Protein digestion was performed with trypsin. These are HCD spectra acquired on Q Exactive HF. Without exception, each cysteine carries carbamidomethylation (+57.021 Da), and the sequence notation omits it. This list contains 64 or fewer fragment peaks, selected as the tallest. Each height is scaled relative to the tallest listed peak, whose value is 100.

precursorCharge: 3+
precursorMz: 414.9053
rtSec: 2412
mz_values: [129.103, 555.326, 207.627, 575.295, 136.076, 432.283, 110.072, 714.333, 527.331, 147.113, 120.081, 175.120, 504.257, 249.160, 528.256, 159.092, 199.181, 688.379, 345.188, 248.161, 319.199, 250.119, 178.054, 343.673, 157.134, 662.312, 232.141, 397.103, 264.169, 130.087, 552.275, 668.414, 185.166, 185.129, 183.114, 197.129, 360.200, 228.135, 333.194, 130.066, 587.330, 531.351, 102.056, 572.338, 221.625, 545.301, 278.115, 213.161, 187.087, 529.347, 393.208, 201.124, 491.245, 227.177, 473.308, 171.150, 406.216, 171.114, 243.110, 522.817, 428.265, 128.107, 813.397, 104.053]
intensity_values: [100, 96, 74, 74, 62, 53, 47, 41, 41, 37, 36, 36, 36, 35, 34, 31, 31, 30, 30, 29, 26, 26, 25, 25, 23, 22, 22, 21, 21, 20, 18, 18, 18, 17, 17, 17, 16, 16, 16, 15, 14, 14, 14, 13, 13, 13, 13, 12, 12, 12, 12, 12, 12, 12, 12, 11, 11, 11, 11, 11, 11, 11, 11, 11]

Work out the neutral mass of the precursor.
Computed: 1241.694 Da. Method: (m/z − 1.00728) × 3.

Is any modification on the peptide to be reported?
No modification to report.

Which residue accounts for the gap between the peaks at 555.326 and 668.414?
The peaks are 113.088 apart, matching leucine or isoleucine (L/I) with residue mass 113.084.

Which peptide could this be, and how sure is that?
{"SRTPIIAGNWK": 0.99}

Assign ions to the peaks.
- y1-H2O+, 129.10
- y1-NH3+, 130.09
- y1+, 147.11
- Imm-W, 159.09
- b4++, 221.63
- int AGN, 243.11
- y2+, 333.19
- b3+, 345.19
- y4+, 504.26
- a5+, 527.33
- b5+, 555.33
- y5+, 575.30
- b6+, 668.41
- y6+, 688.38

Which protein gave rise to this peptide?
Triosephosphate isomerase (tpiA, A0A3D9I8J9, Cohnella phaseoli), residues 2 to 12 (shared; other genes: 1).